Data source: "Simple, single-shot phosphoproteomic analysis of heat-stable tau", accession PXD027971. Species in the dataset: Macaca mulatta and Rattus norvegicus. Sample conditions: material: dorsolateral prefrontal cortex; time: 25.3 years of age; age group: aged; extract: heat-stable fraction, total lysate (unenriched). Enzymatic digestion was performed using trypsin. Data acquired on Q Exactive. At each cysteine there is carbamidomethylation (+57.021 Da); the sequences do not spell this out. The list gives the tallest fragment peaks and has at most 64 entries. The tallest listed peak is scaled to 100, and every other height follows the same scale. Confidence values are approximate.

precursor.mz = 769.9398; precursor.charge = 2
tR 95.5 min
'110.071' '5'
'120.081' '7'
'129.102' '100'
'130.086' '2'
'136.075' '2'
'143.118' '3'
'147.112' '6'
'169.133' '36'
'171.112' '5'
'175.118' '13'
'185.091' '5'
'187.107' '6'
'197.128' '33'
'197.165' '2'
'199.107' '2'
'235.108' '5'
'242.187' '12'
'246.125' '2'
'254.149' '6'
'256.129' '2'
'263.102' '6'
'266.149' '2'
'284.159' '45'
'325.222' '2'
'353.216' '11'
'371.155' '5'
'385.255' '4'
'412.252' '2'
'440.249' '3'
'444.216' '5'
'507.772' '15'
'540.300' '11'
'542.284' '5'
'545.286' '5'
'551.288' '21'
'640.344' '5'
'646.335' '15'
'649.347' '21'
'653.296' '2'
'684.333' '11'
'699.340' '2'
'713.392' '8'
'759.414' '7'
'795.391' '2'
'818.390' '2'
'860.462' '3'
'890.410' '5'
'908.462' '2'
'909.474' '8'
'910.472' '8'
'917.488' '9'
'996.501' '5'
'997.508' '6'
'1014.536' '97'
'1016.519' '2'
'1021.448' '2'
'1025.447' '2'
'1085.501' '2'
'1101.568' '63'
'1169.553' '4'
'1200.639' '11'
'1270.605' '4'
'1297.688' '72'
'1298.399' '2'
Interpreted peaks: 169.133 = int PV-CO; 175.118 = y1; 185.091 = int SP; 187.107 = int VS; 197.128 = int PV; 242.187 = b2; 256.129 = int PGT; 266.149 = int PVS-H2O; 284.159 = int PVS; 325.222 = int KPV; 385.255 = y3; 412.252 = int KPVS; 507.772 = y9++; 542.284 = y10-H2O++; 545.286 = y4; 551.288 = y10++; 640.344 = y12-H2O++; 646.335 = y5; 649.347 = y12++; 713.392 = y13++; 759.414 = y6; 860.462 = y7; 917.488 = y8; 997.508 = y9-NH3; 1014.536 = y9; 1101.568 = y10; 1200.639 = y11; 1297.688 = y12
Potential peptides:
1. LKPVSPGTITCPLR, probability 99%
PTMs: only the fixed ones | Theoretical neutral mass: 1537.8650 Da | Mass error: +0.0 ppm | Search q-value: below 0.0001 | Measured neutral mass: 1537.865 Da